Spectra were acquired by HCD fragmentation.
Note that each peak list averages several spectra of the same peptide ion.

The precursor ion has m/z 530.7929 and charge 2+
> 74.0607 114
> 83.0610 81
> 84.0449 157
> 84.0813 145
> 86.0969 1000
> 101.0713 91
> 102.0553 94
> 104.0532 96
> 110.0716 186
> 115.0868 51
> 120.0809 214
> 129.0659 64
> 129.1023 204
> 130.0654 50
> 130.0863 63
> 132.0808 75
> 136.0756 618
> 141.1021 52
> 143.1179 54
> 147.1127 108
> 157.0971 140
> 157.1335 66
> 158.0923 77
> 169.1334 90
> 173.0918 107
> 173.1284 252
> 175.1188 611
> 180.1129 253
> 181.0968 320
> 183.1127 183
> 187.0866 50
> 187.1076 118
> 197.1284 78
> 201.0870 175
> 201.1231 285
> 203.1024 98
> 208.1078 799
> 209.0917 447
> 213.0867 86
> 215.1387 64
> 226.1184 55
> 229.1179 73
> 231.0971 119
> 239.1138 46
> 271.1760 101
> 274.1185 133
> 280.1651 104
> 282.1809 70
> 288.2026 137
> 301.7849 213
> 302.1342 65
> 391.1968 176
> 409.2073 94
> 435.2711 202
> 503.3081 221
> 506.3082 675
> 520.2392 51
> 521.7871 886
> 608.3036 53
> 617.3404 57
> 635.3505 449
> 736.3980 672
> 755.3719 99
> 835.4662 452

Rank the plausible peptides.
  QPVTEAFIR (0.99)

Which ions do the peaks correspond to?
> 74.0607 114 Imm-T
> 83.0610 81 none
> 84.0449 157 Imm-E-H2O
> 84.0813 145 none
> 86.0969 1000 Imm-L/I
> 101.0713 91 a1
> 102.0553 94 Imm-E
> 104.0532 96 none
> 110.0716 186 none
> 115.0868 51 none
> 120.0809 214 Imm-F
> 129.0659 64 none
> 129.1023 204 none
> 130.0654 50 none
> 130.0863 63 none
> 132.0808 75 none
> 136.0756 618 none
> 141.1021 52 none
> 143.1179 54 none
> 147.1127 108 none
> 157.0971 140 none
> 157.1335 66 none
> 158.0923 77 y1-NH3
> 169.1334 90 int(PV-CO)
> 173.0918 107 int(EA-CO)
> 173.1284 252 int(VT-CO)
> 175.1188 611 y1
> 180.1129 253 none
> 181.0968 320 none
> 183.1127 183 int(VT-H2O)
> 187.0866 50 none
> 187.1076 118 none
> 197.1284 78 int(PV)
> 201.0870 175 int(EA)
> 201.1231 285 int(VT)
> 203.1024 98 int(TE-CO)
> 208.1078 799 b2-H2O
> 209.0917 447 b2-NH3
> 213.0867 86 int(TE-H2O)
> 215.1387 64 none
> 226.1184 55 b2
> 229.1179 73 none
> 231.0971 119 int(TE)
> 239.1138 46 none
> 271.1760 101 y2-NH3
> 274.1185 133 none
> 280.1651 104 none
> 282.1809 70 none
> 288.2026 137 y2
> 301.7849 213 none
> 302.1342 65 int(TEA)
> 391.1968 176 none
> 409.2073 94 b4-NH3
> 435.2711 202 y3
> 503.3081 221 none
> 506.3082 675 y4
> 520.2392 51 none
> 521.7871 886 parent-H2O 2+
> 608.3036 53 b6-H2O
> 617.3404 57 y5-H2O
> 635.3505 449 y5
> 736.3980 672 y6
> 755.3719 99 b7-H2O
> 835.4662 452 y7